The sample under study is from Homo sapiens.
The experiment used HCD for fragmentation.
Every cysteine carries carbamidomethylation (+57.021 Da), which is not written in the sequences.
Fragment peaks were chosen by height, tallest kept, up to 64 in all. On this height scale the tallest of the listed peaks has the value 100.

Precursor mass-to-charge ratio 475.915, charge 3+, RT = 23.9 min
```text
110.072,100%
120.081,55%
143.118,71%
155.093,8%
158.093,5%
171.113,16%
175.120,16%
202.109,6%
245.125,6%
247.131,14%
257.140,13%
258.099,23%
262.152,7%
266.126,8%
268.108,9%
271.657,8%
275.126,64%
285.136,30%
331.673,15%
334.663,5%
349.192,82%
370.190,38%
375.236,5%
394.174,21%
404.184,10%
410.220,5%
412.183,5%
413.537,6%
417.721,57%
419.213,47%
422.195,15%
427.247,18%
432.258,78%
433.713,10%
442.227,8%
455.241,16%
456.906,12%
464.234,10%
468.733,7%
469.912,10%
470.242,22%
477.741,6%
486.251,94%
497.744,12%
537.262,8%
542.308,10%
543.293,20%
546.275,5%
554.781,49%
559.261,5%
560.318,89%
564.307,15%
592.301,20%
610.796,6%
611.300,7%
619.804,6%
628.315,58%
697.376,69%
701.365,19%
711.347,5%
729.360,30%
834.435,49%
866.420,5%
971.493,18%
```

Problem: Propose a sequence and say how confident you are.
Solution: GLFHHHHQGLSR (99%)

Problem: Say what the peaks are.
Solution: 175.120 = y1, 262.152 = y2, 375.236 = y3, 432.258 = y4, 560.318 = y5, 697.376 = y6, 349.192 = y6(2+), 834.435 = y7, 417.721 = y7(2+), 971.493 = y8, 486.251 = y8(2+), 554.781 = y9(2+), 370.190 = y9(3+), 628.315 = y10(2+), 419.213 = y10(3+), 456.906 = y11(3+), 171.113 = b2, 455.241 = b4, 592.301 = b5, 729.360 = b6, 866.420 = b7, 433.713 = b7(2+), 497.744 = b8(2+), 158.093 = y1-17, 245.125 = y2-17, 542.308 = y5-18, 543.293 = y5-17, 271.657 = y5-18(2+), 477.741 = y8-17(2+), 619.804 = y10-17(2+), 711.347 = b6-18, 143.118 = a2, 427.247 = a4, 564.307 = a5, 701.365 = a6, 469.912 = prec-18(3+), 470.242 = prec-17(3+), 247.131 = internal HH-28, 257.140 = internal FH-28, 266.126 = internal HQ, 275.126 = internal HH, 285.136 = internal FH, 412.183 = internal HHH, 422.195 = internal FHH, 110.072 = imm. H, 120.081 = imm. F